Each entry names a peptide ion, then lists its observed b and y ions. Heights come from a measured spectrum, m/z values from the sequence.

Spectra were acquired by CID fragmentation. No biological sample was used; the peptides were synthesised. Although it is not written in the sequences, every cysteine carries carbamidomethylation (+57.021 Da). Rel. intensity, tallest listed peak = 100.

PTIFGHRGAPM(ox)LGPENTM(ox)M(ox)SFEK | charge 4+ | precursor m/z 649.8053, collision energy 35
199.11/6 [b2] 212.12/1 [y3^2] 255.63/1 [y4^2] 270.49/3 [b7^3] 276.16/9 [y2]
312.19/5 [b3] 313.17/2 [b9^3] 327.17/5 [b6^2] 329.15/3 [y5^2] 345.52/4 [b10^3]
394.53/24 [b11^3] 402.67/12 [y6^2] 405.22/4 [b7^2] 423.22/22 [y3] 432.23/13 [b12^3]
451.24/51 [b13^3] 453.19/44 [y7^2] 459.26/11 [b4] 469.25/26 [b9^2] 483.59/7 [b14^3]
510.21/38 [y8^2] 510.26/38 [y4] 516.28/4 [b5] 526.60/55 [b15^3] 564.62/40 [b16^3]
591.30/48 [b11^2] 598.30/96 [b17^3] 623.26/64 [y10^2] 653.34/1 [b6] 657.29/28 [y5]
676.35/100 [b13^2] 694.31/7 [y18^3] 696.32/21 [b19^3] 708.31/35 [y12^2] 725.33/17 [b20^3]
774.36/14 [b21^3] 781.83/9 [y13^2] 789.40/86 [b15^2] 804.33/43 [y6] 809.44/10 [b7]
817.37/78 [b22^3] 830.36/7 [y14^2] 846.42/88 [b16^2] 866.46/15 [b8] 894.39/2 [y16^2]
896.94/7 [b17^2] 905.37/14 [y7] 937.50/11 [b9] 970.46/5 [b18^2] 972.44/3 [y17^2]
1019.42/11 [y8] 1034.55/1 [b10] 1043.98/1 [b19^2] 1069.48/1 [y19^2] 1087.49/1 [b20^2]
1148.46/1 [y9] 1245.51/2 [y10]

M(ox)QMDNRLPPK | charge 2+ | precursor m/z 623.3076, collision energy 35
244.17/13 [y2] 276.10/7 [b2] 305.71/1 [y5^2] 341.22/69 [y3] 362.73/2 [y6^2]
396.66/2 [b6^2] 407.14/8 [b3] 420.24/2 [y7^2] 453.20/7 [b7^2] 454.30/10 [y4]
485.76/3 [y8^2] 501.73/37 [b8^2] 522.17/17 [b4] 549.79/13 [y9^2] 550.25/13 [b9^2]
610.40/12 [y5] 636.21/2 [b5] 724.45/38 [y6] 792.31/14 [b6] 839.47/21 [y7]
905.40/100 [b7] 970.51/15 [y8] 1002.45/9 [b8] 1098.57/12 [y9] 1099.50/5 [b9]

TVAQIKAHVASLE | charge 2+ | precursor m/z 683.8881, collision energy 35
201.12/10 [b2] 261.14/11 [y2] 272.16/7 [b3] 321.20/4 [b6^2] 328.17/2 [y6^2]
348.18/7 [y3] 400.22/14 [b4] 419.21/12 [y4] 425.25/5 [b8^2] 474.78/10 [b9^2]
484.28/3 [y9^2] 510.30/30 [b10^2] 513.30/20 [b5] 518.28/13 [y5] 548.31/8 [y10^2]
553.82/46 [b11^2] 583.83/100 [y11^2] 610.36/84 [b12^2] 633.36/7 [y12^2] 641.40/6 [b6]
655.34/33 [y6] 712.44/14 [b7] 726.38/17 [y7] 849.49/25 [b8] 854.47/54 [y8]
948.56/52 [b9] 967.56/31 [y9] 1019.60/64 [b10] 1095.62/7 [y10] 1106.63/10 [b11]
1166.65/21 [y11] 1219.72/3 [b12] 1265.72/1 [y12]

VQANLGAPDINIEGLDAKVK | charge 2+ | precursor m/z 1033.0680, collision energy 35
299.17/1 [b3] 374.28/1 [y3] 413.21/3 [b4] 445.31/12 [y4] 526.30/7 [b5]
560.34/6 [y5] 583.32/2 [b6] 600.35/1 [y11^2] 654.36/12 [b7] 657.87/1 [y12^2]
673.42/1 [y6] 706.39/5 [y13^2] 730.45/13 [y7] 741.91/1 [y14^2] 751.41/1 [b8]
826.96/2 [y16^2] 859.49/10 [y8] 866.44/5 [b9] 883.99/3 [y17^2] 910.48/1 [b18^2]
960.02/3 [b19^2] 972.57/6 [y9] 979.52/5 [b10] 1086.62/13 [y10] 1093.56/1 [b11]
1199.70/18 [y11] 1206.65/4 [b12] 1314.73/2 [y12] 1335.69/4 [b13] 1392.71/1 [b14]
1411.78/100 [y13] 1482.82/11 [y14] 1505.80/2 [b15] 1539.84/31 [y15] 1620.82/5 [b16]
1652.92/4 [y16] 1691.86/1 [b17] 1766.96/1 [y17] 1819.95/1 [b18] 1838.00/1 [y18]
1919.02/1 [b19]

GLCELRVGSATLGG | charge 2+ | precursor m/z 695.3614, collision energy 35
246.14/7 [y3] 331.14/3 [b3] 347.19/13 [y4] 409.23/1 [y9^2] 414.72/1 [b7^2]
418.23/5 [y5] 443.23/1 [b8^2] 460.19/4 [b4] 486.75/1 [b9^2] 505.26/10 [y6]
522.27/3 [b10^2] 530.29/2 [y11^2] 562.28/20 [y7] 572.79/59 [b11^2] 573.27/59 [b5]
610.31/19 [y12^2] 629.33/100 [b12^2] 657.85/79 [b13^2] 661.35/28 [y8] 666.85/1 [y13^2]
729.37/42 [b6] 817.45/24 [y9] 828.44/43 [b7] 885.46/27 [b8] 930.54/10 [y10]
972.49/14 [b9] 1043.53/47 [b10] 1059.58/8 [y11] 1144.58/30 [b11] 1219.61/2 [y12]
1257.66/1 [b12] 1314.68/1 [b13] 1332.69/1 [y13]

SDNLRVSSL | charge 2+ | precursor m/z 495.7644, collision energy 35
219.13/35 [y2] 281.17/1 [y5^2] 293.65/1 [b5^2] 306.17/10 [y3] 317.11/7 [b3]
337.71/1 [y6^2] 343.19/2 [b6^2] 386.70/6 [b7^2] 394.73/29 [y7^2] 405.23/18 [y4]
430.19/100 [b4] 430.22/100 [b8^2] 452.25/2 [y8^2] 561.34/38 [y5] 586.29/48 [b5]
674.42/14 [y6] 685.36/40 [b6] 772.39/60 [b7] 788.46/46 [y7] 859.43/29 [b8]
903.49/1 [y8]

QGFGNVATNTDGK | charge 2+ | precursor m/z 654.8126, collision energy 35
186.09/1 [b2] 204.13/6 [y2] 318.15/1 [y6^2] 319.16/9 [y3] 333.16/6 [b3]
353.67/1 [y7^2] 390.18/2 [b4] 403.21/1 [y8^2] 420.21/8 [y4] 460.23/1 [y9^2]
488.74/7 [y10^2] 504.22/2 [b5] 534.25/19 [y5] 562.27/8 [y11^2] 590.78/1 [y12^2]
603.29/4 [b6] 635.30/43 [y6] 674.33/2 [b7] 706.34/100 [y7] 775.37/1 [b8]
805.41/24 [y8] 889.42/1 [b9] 919.45/8 [y9] 976.47/17 [y10] 990.46/1 [b10]
1105.49/7 [b11] 1123.54/6 [y11] 1162.51/1 [b12] 1180.56/2 [y12]

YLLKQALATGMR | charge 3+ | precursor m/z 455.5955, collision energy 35
175.12/5 [y1] 182.09/1 [y3^2] 232.62/12 [y4^2] 268.14/9 [y5^2] 277.15/36 [b2]
306.16/7 [y2] 323.70/2 [b5^2] 324.68/8 [y6^2] 359.22/21 [b6^2] 360.20/4 [y7^2]
363.18/37 [y3] 390.24/13 [b3] 415.76/67 [b7^2] 424.23/7 [y8^2] 451.28/1 [b8^2]
464.23/43 [y4] 488.27/7 [y9^2] 501.80/30 [b9^2] 518.33/17 [b4] 530.31/5 [b10^2]
535.27/100 [y5] 544.82/57 [y10^2] 601.36/7 [y11^2] 646.39/6 [b5] 648.35/5 [y6]
717.43/26 [b6] 719.39/3 [y7] 830.51/15 [b7] 847.45/1 [y8] 901.55/5 [b8]
1002.60/1 [b9]

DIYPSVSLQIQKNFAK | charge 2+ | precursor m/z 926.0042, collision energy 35
365.22/1 [y3] 392.18/1 [b3] 479.26/4 [y4] 545.32/1 [y9^2] 576.27/1 [b5]
588.84/3 [y10^2] 607.36/4 [y5] 638.37/2 [y11^2] 675.33/1 [b6] 681.89/2 [y12^2]
686.88/1 [b12^2] 730.42/100 [y13^2] 735.41/6 [y6] 743.90/1 [b13^2] 762.37/1 [b7]
811.95/39 [y14^2] 817.43/2 [b14^2] 848.50/9 [y7] 852.95/2 [b15^2] 868.49/17 [y15^2]
875.45/2 [b8] 976.56/5 [y8] 1003.51/2 [b9] 1089.64/6 [y9] 1116.59/2 [b10]
1176.67/20 [y10] 1244.65/1 [b11] 1275.74/2 [y11] 1362.77/3 [y12] 1372.75/1 [b12]
1459.83/17 [y13] 1486.79/2 [b13] 1622.89/1 [y14] 1633.86/2 [b14] 1704.90/2 [b15]

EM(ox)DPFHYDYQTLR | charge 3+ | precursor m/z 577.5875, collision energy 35
175.12/1 [y1] 195.13/5 [y3^2] 259.16/17 [y4^2] 277.09/1 [b2] 288.20/4 [y2]
340.69/6 [y5^2] 387.15/1 [b6^2] 389.25/34 [y3] 392.11/2 [b3] 398.20/1 [y6^2]
468.68/1 [b7^2] 479.74/5 [y7^2] 489.16/1 [b4] 517.31/43 [y4] 526.19/1 [b8^2]
548.26/11 [y8^2] 607.73/2 [b9^2] 621.80/7 [y9^2] 636.23/1 [b5] 670.33/100 [y10^2]
671.76/14 [b10^2] 680.37/13 [y5] 722.28/1 [b11^2] 727.84/61 [y11^2] 773.29/1 [b6]
778.82/1 [b12^2] 795.40/4 [y6] 801.36/1 [y12^2] 936.36/1 [b7] 958.46/3 [y7]
1051.38/1 [b8] 1095.52/1 [y8] 1214.45/1 [b9] 1242.59/1 [y9] 1342.50/1 [b10]
1443.55/1 [b11]